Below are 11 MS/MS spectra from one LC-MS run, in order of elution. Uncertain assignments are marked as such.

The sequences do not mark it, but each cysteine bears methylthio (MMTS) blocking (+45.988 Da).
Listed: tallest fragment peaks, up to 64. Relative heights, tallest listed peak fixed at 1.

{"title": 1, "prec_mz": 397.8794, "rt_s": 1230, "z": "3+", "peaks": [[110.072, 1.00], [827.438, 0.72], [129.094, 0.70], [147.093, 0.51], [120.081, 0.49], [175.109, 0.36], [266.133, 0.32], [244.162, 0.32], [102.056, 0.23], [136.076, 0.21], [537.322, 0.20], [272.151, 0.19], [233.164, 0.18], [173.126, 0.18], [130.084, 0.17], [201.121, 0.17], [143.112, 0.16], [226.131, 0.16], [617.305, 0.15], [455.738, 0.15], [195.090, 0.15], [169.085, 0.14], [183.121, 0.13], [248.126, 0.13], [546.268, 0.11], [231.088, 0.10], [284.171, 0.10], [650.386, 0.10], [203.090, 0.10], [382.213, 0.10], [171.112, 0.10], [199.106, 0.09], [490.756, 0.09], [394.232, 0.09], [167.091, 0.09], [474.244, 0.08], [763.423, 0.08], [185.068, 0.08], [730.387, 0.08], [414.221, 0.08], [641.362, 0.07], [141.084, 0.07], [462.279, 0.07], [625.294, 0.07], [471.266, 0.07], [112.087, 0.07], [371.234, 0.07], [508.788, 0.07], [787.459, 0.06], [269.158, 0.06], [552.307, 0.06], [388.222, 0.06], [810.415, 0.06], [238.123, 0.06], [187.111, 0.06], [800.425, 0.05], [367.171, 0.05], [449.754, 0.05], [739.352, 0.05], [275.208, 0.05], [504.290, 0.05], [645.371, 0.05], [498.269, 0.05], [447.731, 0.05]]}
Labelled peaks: [(102.056, "E immonium"), (110.072, "H immonium"), (112.087, "R-NH3 immonium"), (171.112, "b(2)"), (414.221, "y(7) 2+"), (474.244, "y(8)-NH3 2+"), (546.268, "y(4)"), (617.305, "y(5)"), (730.387, "y(6)"), (810.415, "y(7)-NH3"), (827.438, "y(7)")]
Peptide call: VAGHPLAQNER [secure, 99%]

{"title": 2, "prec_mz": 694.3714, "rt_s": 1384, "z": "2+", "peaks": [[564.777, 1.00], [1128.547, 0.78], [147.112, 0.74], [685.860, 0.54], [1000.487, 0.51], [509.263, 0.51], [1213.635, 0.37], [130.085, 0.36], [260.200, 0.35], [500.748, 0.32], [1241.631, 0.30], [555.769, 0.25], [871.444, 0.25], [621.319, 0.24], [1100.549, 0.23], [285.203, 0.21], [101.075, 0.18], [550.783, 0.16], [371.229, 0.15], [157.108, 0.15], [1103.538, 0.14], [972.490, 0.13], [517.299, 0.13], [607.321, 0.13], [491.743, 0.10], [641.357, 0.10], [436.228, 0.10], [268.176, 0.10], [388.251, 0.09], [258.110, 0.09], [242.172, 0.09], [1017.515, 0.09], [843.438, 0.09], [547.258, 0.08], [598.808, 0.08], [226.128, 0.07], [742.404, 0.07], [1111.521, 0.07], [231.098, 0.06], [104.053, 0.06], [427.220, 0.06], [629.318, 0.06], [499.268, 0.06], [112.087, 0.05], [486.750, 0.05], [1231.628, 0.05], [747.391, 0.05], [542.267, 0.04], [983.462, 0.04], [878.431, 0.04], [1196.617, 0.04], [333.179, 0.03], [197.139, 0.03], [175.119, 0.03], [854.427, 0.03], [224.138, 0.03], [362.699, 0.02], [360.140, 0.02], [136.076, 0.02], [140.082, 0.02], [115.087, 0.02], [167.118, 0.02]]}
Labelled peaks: [(104.053, "M immonium"), (112.087, "R-NH3 immonium"), (130.085, "y(1)-NH3"), (147.112, "y(1)"), (231.098, "TE internal"), (258.110, "EQ internal"), (260.200, "y(2)"), (268.176, "b(2)-NH3"), (285.203, "b(2)"), (360.140, "TEE internal"), (362.699, "b(6)-H2O 2+"), (371.229, "y(3)-NH3"), (388.251, "y(3)"), (427.220, "b(7)-H2O 2+"), (436.228, "b(7) 2+"), (491.743, "b(8)-H2O 2+"), (500.748, "b(8) 2+"), (517.299, "y(4)"), (555.769, "b(9)-H2O 2+"), (564.777, "b(9) 2+"), (607.321, "y(10)-H2O 2+"), (621.319, "b(10) 2+"), (629.318, "y(5)-NH3"), (641.357, "b(5)"), (685.860, "p-NH3 2+"), (742.404, "b(6)"), (747.391, "y(6)"), (854.427, "b(7)-NH3"), (871.444, "b(7)"), (878.431, "y(7)"), (972.490, "a(8)"), (983.462, "b(8)-NH3"), (1000.487, "b(8)"), (1100.549, "a(9)"), (1103.538, "y(9)"), (1111.521, "b(9)-NH3"), (1128.547, "b(9)"), (1213.635, "y(10)-H2O"), (1231.628, "y(10)"), (1241.631, "b(10)")]
Peptide call: RKPQMTEEQIK [secure, 99%]

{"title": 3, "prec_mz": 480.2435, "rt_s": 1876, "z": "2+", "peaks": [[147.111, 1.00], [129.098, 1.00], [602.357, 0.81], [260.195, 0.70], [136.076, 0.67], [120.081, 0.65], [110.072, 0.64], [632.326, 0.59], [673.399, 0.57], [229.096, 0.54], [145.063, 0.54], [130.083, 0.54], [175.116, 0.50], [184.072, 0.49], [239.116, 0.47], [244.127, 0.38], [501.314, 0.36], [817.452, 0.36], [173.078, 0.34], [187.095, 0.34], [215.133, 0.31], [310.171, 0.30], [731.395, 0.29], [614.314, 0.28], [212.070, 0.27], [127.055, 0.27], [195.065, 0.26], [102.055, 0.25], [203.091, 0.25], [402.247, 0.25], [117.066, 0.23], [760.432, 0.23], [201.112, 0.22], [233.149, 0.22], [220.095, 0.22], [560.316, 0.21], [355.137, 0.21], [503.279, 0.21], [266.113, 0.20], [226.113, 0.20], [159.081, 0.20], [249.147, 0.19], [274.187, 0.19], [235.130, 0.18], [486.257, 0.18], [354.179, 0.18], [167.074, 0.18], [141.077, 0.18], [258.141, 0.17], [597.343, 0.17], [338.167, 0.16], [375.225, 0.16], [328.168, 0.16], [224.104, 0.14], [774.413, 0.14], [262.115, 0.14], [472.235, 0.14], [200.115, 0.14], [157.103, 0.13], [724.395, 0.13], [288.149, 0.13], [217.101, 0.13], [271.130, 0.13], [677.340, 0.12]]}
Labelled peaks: [(102.055, "E immonium"), (147.111, "y(1)"), (212.070, "b(2)-NH3"), (229.096, "b(2)"), (260.195, "y(2)"), (375.225, "y(3)"), (486.257, "y(4)-NH3"), (503.279, "y(4)"), (614.314, "y(5)-H2O"), (632.326, "y(5)"), (731.395, "y(6)")]
Peptide call: NNVEQDLK [secure, 99%]

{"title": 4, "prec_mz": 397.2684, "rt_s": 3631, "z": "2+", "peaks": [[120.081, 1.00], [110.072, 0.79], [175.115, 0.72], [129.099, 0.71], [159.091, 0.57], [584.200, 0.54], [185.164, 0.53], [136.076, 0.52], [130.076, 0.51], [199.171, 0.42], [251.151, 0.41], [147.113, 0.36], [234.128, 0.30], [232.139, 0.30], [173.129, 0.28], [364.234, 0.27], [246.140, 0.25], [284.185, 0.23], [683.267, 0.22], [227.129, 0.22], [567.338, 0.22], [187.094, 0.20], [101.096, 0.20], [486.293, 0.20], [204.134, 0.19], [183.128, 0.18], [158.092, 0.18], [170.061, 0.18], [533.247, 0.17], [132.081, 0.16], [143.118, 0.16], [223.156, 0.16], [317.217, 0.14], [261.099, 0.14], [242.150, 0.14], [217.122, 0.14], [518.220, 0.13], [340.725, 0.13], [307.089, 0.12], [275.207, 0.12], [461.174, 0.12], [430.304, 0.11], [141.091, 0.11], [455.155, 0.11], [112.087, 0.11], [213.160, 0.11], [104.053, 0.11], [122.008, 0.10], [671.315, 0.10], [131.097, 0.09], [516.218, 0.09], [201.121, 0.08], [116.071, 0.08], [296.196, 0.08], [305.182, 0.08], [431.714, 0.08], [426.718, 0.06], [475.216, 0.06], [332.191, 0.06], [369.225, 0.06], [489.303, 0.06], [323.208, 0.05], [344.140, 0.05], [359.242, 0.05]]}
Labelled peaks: [(110.072, "H immonium"), (147.113, "y(1)"), (204.134, "y(2)"), (284.185, "y(5) 2+"), (317.217, "y(3)"), (340.725, "y(6) 2+"), (364.234, "b(3)"), (430.304, "y(4)")]
Peptide call: ILHLLGK [secure, 99%]

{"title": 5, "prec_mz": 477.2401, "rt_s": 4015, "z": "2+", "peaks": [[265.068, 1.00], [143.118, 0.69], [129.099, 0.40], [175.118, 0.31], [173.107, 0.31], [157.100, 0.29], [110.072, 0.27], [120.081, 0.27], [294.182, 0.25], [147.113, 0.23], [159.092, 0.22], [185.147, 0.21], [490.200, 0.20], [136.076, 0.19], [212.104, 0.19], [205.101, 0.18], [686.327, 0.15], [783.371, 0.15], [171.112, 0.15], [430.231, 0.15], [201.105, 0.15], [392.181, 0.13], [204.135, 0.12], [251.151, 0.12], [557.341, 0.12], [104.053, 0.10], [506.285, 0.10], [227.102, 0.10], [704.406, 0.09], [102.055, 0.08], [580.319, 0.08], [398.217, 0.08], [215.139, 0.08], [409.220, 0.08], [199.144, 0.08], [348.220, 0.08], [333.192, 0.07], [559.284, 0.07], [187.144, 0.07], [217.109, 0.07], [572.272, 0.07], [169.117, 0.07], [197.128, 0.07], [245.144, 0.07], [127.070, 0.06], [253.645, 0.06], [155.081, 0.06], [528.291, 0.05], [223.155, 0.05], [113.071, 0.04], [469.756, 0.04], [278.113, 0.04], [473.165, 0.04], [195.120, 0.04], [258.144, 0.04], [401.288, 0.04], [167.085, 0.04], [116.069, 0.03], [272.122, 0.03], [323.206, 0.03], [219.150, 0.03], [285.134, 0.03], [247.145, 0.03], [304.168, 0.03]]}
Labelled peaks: [(120.081, "F immonium"), (136.076, "Y immonium"), (143.118, "a(2)"), (147.113, "y(1)"), (171.112, "b(2)"), (294.182, "y(2)"), (392.181, "y(6) 2+"), (572.272, "y(4)"), (686.327, "y(5)"), (783.371, "y(6)")]
Peptide call: GIPNYDFK [secure, 98%]

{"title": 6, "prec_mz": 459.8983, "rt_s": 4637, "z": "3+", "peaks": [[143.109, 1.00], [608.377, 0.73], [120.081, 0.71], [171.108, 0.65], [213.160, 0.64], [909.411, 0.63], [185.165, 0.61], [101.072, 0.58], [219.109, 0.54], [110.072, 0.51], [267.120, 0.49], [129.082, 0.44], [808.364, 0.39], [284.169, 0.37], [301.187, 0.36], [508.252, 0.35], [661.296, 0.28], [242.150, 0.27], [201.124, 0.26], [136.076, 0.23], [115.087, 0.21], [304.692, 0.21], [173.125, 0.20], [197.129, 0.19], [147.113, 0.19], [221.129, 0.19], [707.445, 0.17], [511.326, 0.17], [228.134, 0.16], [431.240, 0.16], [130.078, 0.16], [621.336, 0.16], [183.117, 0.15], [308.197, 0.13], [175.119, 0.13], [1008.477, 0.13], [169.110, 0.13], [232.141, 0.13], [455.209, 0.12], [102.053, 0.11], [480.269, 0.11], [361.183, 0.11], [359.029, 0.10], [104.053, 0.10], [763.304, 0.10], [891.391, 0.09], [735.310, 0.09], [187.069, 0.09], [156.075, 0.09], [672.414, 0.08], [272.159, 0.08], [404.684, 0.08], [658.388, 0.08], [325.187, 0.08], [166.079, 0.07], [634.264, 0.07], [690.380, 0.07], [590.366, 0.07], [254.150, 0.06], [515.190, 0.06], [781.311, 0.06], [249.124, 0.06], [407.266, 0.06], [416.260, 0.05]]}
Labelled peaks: [(101.072, "a(2)"), (110.072, "H immonium"), (120.081, "F immonium"), (147.113, "y(1)"), (228.134, "b(3)"), (242.150, "AVA internal"), (254.150, "AVT-H2O internal"), (272.159, "AVT internal"), (284.169, "y(2)"), (404.684, "y(6) 2+"), (431.240, "y(3)"), (455.209, "y(7) 2+"), (515.190, "DDFH internal"), (661.296, "y(5)"), (808.364, "y(6)"), (891.391, "y(7)-H2O"), (909.411, "y(7)"), (1008.477, "y(8)")]
Peptide call: GAVAAVTFDDFHK [secure, 99%]
Probably co-isolated: IVVPPLPGK [z=2] - b(2) 213.160, y(3) 301.187, y(5) 511.326, y(6) 608.377, y(7) 707.445

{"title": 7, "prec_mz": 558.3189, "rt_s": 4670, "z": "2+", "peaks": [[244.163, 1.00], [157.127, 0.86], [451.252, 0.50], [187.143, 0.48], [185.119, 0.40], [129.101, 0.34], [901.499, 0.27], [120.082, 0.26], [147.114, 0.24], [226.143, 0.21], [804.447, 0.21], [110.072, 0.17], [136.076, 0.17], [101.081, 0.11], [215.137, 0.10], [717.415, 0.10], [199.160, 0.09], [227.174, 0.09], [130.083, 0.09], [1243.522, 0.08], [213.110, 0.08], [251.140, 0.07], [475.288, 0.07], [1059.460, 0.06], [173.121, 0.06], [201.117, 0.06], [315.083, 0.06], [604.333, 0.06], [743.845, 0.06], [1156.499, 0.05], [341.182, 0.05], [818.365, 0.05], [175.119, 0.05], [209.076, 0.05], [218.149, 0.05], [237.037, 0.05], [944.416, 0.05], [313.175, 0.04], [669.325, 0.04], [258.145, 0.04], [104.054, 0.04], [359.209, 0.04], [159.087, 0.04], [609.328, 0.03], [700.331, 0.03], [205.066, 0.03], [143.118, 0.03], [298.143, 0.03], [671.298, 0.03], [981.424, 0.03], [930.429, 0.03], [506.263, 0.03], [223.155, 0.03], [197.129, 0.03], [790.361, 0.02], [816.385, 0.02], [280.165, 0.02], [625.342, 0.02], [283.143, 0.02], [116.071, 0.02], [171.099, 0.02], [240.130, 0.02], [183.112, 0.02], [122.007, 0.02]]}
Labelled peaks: [(129.101, "y(1)-H2O"), (147.114, "y(1)"), (187.143, "a(2)"), (197.129, "b(2)-H2O"), (215.137, "b(2)"), (258.145, "y(2)-NH3"), (359.209, "y(6) 2+"), (451.252, "y(8) 2+"), (475.288, "y(4)"), (604.333, "y(5)"), (717.415, "y(6)"), (804.447, "y(7)"), (901.499, "y(8)")]
Peptide call: TLPSLESIQK [secure, 99%]

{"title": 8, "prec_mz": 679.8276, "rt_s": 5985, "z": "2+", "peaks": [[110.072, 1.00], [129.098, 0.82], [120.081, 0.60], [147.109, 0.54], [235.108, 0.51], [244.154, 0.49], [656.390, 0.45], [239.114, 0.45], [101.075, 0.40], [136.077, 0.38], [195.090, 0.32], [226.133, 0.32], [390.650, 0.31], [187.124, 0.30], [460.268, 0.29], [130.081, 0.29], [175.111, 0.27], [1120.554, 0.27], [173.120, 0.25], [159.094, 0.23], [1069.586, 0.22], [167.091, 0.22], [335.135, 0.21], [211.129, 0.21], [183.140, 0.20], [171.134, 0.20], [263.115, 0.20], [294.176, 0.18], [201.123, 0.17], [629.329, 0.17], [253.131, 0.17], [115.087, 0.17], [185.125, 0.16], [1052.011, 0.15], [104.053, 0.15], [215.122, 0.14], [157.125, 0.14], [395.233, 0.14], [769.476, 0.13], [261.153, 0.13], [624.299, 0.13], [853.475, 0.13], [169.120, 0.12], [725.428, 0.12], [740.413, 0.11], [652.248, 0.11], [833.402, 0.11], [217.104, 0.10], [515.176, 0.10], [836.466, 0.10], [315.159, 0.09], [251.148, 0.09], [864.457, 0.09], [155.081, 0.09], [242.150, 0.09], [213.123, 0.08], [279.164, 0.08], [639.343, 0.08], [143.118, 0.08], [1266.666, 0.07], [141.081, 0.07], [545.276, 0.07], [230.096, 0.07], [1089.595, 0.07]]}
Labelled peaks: [(104.053, "M immonium"), (110.072, "H immonium"), (120.081, "F immonium"), (136.077, "Y immonium"), (239.114, "b(2)"), (294.176, "y(2)"), (335.135, "GNY internal"), (395.233, "y(3)"), (639.343, "y(5)"), (833.402, "b(7)"), (1120.554, "y(9)")]
Peptide call: THGNYFLMTFK [probable, 90%]

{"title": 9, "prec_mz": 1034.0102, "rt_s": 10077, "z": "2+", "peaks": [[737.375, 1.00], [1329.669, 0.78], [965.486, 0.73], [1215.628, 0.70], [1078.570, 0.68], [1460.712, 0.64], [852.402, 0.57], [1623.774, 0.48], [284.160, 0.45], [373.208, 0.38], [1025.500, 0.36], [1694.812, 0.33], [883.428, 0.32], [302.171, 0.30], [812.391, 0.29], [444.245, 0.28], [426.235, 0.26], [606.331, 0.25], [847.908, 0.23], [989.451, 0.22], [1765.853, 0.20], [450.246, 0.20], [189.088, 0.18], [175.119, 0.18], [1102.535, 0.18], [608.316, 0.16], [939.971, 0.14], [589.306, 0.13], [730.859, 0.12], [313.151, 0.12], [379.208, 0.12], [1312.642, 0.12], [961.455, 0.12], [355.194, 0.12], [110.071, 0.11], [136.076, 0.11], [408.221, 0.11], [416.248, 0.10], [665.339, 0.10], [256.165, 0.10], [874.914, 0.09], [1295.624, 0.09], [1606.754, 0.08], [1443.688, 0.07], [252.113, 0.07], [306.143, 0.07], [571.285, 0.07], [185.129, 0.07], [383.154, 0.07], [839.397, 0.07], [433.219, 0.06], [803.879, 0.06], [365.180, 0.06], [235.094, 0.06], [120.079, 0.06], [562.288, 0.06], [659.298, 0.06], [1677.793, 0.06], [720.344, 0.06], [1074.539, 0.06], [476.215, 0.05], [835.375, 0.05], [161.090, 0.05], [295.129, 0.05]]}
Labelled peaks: [(110.071, "H immonium"), (120.079, "F immonium"), (136.076, "Y immonium"), (161.090, "a(2)"), (175.119, "y(1)"), (185.129, "IA internal"), (189.088, "b(2)"), (256.165, "IAA internal"), (284.160, "b(3)-H2O"), (302.171, "b(3)"), (306.143, "AAY internal"), (355.194, "b(4)-H2O"), (373.208, "b(4)"), (379.208, "y(3)"), (416.248, "a(5)"), (426.235, "b(5)-H2O"), (433.219, "y(4)-NH3"), (444.245, "b(5)"), (450.246, "y(4)"), (606.331, "y(6)"), (608.316, "b(11) 2+"), (665.339, "y(12) 2+"), (720.344, "b(7)-H2O"), (730.859, "y(13) 2+"), (737.375, "y(7)"), (803.879, "y(14)-NH3 2+"), (812.391, "y(14) 2+"), (839.397, "y(15)-NH3 2+"), (847.908, "y(15) 2+"), (874.914, "y(16)-NH3 2+"), (883.428, "y(16) 2+"), (939.971, "y(17) 2+"), (961.455, "a(9)"), (965.486, "y(9)"), (989.451, "b(9)"), (1025.500, "p-NH3 2+"), (1074.539, "a(10)"), (1078.570, "y(10)"), (1102.535, "b(10)"), (1215.628, "b(11)"), (1312.642, "b(12)-H2O"), (1329.669, "y(12)"), (1460.712, "y(13)"), (1606.754, "y(14)-NH3"), (1623.774, "y(14)"), (1677.793, "y(15)-NH3"), (1694.812, "y(15)"), (1765.853, "y(16)")]
Peptide call: STIAAYMNHLIDMGVAGFR [secure, 99%]

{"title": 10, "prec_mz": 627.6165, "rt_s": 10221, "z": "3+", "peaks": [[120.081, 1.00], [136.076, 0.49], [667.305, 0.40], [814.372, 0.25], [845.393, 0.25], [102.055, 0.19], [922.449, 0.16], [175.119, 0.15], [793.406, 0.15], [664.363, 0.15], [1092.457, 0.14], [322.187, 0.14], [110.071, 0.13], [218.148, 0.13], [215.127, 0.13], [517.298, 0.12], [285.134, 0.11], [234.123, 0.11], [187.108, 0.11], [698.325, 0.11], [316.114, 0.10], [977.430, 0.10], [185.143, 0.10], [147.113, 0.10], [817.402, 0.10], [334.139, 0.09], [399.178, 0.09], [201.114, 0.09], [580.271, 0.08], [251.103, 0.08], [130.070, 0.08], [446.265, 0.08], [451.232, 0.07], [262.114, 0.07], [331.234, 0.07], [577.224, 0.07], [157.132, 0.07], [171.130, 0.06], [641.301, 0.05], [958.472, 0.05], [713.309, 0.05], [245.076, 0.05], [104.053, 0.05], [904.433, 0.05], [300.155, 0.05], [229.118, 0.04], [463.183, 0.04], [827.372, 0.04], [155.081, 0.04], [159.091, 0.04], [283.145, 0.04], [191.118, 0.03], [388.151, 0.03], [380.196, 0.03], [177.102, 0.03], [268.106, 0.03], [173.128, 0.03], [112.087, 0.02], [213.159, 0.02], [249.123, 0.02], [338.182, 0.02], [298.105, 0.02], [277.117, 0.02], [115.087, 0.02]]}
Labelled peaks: [(102.055, "E immonium"), (112.087, "R-NH3 immonium"), (120.081, "F immonium"), (136.076, "Y immonium"), (175.119, "y(1)"), (213.159, "LV internal"), (234.123, "a(2)"), (245.076, "DE internal"), (249.123, "EF-CO internal"), (277.117, "EF internal"), (298.105, "DEA-H2O internal"), (316.114, "DEA internal"), (322.187, "y(2)"), (399.178, "y(6)-NH3 2+"), (451.232, "y(3)"), (463.183, "FDEA internal"), (577.224, "b(5)"), (580.271, "y(4)"), (667.305, "y(5)"), (814.372, "y(6)"), (977.430, "y(7)"), (1092.457, "y(8)")]
Peptide call: NFDEALVDYFSEEFR [secure, 99%]
Probably co-isolated: FHNLEGFLEEFADIAK [z=3] - y(1) 147.113, y(2) 218.148, b(2) 285.134, y(3) 331.234, y(5) 517.298, b(5) 641.301, y(6) 664.363, b(6) 698.325, y(7) 793.406, b(7) 845.393, y(8) 922.449, b(8) 958.472

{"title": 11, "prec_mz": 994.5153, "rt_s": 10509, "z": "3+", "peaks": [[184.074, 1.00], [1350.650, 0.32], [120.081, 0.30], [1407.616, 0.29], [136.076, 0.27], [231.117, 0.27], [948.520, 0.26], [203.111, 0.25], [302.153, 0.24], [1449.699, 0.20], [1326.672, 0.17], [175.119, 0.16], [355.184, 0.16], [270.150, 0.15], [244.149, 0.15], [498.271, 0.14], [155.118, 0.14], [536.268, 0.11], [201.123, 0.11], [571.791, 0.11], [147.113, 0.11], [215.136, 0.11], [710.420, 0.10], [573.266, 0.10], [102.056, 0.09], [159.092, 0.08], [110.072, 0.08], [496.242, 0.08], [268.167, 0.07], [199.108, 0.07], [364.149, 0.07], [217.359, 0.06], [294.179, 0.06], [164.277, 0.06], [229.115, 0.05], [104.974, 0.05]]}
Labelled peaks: [(102.056, "E immonium"), (120.081, "F immonium"), (147.113, "y(1)"), (294.179, "y(2)"), (498.271, "y(4)"), (710.420, "y(6)"), (1326.672, "y(12)")]
Peptide call: TGPAATTLTDAAAAETLVDSSEVVVIGFFK [uncertain, 60%]

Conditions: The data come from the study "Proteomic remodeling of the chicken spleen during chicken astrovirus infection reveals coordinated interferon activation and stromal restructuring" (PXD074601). Taxonomy: Gallus gallus. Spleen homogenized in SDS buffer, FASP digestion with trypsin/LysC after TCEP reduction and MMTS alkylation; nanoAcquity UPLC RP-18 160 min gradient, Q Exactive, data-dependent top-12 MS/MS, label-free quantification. Conditions of this sample: strain: specific-pathogen-free White Leghorn; material: spleen; time: 4 days post-infection. The sample was digested using trypsin. Measured on Q Exactive.